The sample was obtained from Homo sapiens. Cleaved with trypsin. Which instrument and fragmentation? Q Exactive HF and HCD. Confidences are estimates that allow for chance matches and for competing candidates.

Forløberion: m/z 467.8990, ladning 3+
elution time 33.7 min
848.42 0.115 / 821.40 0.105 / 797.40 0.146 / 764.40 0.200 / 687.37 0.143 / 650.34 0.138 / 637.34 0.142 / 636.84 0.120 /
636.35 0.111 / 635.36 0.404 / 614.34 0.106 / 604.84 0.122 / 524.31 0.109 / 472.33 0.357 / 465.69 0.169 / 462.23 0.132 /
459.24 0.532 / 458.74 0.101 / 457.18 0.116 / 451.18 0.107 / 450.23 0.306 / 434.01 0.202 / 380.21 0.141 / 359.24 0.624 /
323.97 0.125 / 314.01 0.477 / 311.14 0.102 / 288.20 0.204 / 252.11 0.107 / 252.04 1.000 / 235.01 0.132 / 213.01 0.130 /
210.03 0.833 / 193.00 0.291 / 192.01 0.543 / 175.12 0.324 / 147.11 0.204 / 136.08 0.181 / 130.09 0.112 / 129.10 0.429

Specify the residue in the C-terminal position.
Arginine [R].

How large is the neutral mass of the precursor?
Using (m/z − 1.00728) × 3, the mass is 1400.675 Da.

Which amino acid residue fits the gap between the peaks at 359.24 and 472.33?
The spacing of 113.09 matches leucine or isoleucine (L/I), whose residue mass is 113.08.

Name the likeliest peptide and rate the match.
KNHEEEM(diox)LALR (highly likely, 90%)

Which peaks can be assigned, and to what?
y1: 175.12
y2: 288.20
y3: 359.24
y4: 472.33
y5: 635.36
y6: 764.40
b3: 380.21
b7++: 465.69
b5-NH3++: 311.14
b7-NH3++: 457.18
prec-NH3+++: 462.23

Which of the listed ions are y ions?
y1, y2, y3, y4, y5 and y6.

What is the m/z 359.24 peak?
Ion y3 is the peak at m/z 359.24: the last 3 residues (ALR), charge 1+.